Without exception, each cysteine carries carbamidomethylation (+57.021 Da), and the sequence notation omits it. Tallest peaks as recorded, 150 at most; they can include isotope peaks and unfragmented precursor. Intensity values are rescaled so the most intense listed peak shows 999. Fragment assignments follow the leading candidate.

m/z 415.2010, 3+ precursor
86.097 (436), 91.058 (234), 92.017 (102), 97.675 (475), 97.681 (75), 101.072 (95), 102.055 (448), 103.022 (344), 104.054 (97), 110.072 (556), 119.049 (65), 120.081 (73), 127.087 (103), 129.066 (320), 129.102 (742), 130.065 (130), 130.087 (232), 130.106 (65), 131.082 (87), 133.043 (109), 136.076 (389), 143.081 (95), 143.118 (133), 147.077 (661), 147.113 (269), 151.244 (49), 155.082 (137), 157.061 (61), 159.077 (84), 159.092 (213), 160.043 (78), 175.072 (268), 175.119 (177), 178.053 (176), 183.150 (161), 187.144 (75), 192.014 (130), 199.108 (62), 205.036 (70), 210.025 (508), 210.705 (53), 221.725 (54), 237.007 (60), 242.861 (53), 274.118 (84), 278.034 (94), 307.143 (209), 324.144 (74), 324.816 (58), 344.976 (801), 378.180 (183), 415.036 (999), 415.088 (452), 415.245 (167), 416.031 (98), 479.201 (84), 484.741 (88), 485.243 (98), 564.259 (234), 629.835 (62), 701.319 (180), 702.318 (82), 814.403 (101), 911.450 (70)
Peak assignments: 86.097 immonium L/I; 110.072 immonium H; 129.102 y1-H2O; 130.087 y1-NH3; 130.106 y1-H2O isotope; 133.043 immonium C(cam); 147.077 a2; 147.113 y1; 157.061 b2-H2O; 159.092 immonium W; 175.072 b2; 274.118 y4-NH3²⁺; 307.143 y2; 378.180 y3; 484.741 y8²⁺; 485.243 y8²⁺ isotope; 564.259 y4; 701.319 y5; 702.318 y5 isotope; 814.403 y6; 911.450 y7
Proposed peptides:
1. SSTGPLHWACK, probability 99%
Residues whose order the peaks leave open: none

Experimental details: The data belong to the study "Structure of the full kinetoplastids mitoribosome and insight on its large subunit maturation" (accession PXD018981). Species in the dataset: Leishmania tarentolae and Trypanosoma cruzi cruzi. The digesting enzyme was trypsin. Fragmentation: HCD; instrument: Q Exactive.